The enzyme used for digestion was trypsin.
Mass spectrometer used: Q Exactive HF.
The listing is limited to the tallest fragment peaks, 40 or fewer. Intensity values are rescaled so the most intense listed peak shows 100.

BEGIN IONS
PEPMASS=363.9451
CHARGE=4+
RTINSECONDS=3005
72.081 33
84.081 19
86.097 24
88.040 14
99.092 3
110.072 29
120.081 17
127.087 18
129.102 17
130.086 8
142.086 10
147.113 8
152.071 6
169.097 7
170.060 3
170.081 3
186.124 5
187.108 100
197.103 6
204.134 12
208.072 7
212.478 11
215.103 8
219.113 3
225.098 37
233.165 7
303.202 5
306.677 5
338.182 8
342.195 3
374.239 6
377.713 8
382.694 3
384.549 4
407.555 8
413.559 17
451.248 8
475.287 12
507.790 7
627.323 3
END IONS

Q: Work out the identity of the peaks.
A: 147.113 is y(1) +K, 204.134 is y(2) +G, 303.202 is y(3) +V, 374.239 is y(4) +A, 475.287 is y(5) +T, 306.677 is y(6)++ +H, 342.195 is y(7)++ +A, 377.713 is y(8)++ +A, 451.248 is y(9)++ +F, 507.790 is y(10)++ +I, 384.549 is y(11)+++ +H, 413.559 is y(12)+++ +S, 215.103 is b(2) +DV, 129.102 is y(1)-H2O, 130.086 is y(1)-NH3, 186.124 is y(2)-H2O, 88.040 is a(1), 187.108 is a(2), 197.103 is internal-SH-CO, 219.113 is internal-FA, 225.098 is internal-SH, 338.182 is internal-SHI, 72.081 is Imm-V, 84.081 is Imm-K-NH3, 86.097 is Imm-L/I, 110.072 is Imm-H, 120.081 is Imm-F

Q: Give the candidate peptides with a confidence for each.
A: DVSHIFAAHTAVGK (near certain)

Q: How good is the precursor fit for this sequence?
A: m/z (calc) = 363.9453; error = -0.6 ppm.